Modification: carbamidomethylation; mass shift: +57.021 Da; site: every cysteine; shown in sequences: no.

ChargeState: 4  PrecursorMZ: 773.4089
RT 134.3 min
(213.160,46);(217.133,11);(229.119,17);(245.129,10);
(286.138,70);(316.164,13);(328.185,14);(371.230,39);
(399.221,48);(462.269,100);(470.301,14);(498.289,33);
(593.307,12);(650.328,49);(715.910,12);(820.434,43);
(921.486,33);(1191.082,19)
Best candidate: GLDIVIVTTANTDEESRELLTGLGMPFAK [strong, 90%]
Modifications: none
Molecular formula: C135H224N34O46S
Calculated mass: 3089.5955 Da
Matched intensity: 96%
Backbone bonds with an ion: 9 of 28
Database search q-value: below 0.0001
Protein: Large ribosomal subunit protein uL5 (rplE, Q8DS25)
Protein positions: 152-180
Species: Streptococcus mutans
Annotated peaks:
(213.160,46) = internal IV;(217.133,11) = internal PF-CO;(229.119,17) = internal LD;(245.129,10) = internal PF;
(286.138,70) = b3;(316.164,13) = internal PFA;(328.185,14) = internal DIV;(371.230,39) = a4;
(399.221,48) = b4;(462.269,100) = y4;(470.301,14) = none;(498.289,33) = b5;
(593.307,12) = y5;(650.328,49) = y6;(715.910,12) = none;(820.434,43) = y8;
(921.486,33) = y9;(1191.082,19) = y22++

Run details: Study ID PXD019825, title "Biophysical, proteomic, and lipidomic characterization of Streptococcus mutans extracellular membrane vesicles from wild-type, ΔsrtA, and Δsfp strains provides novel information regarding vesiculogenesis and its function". Species: Streptococcus mutans serotype C. Experimental condition: material: cytoplasmic membrane; medium: Terleckyj defined medium; genotype: sfp deletion. Digestion enzyme: trypsin. What were the spectra measured on? Q Exactive HF.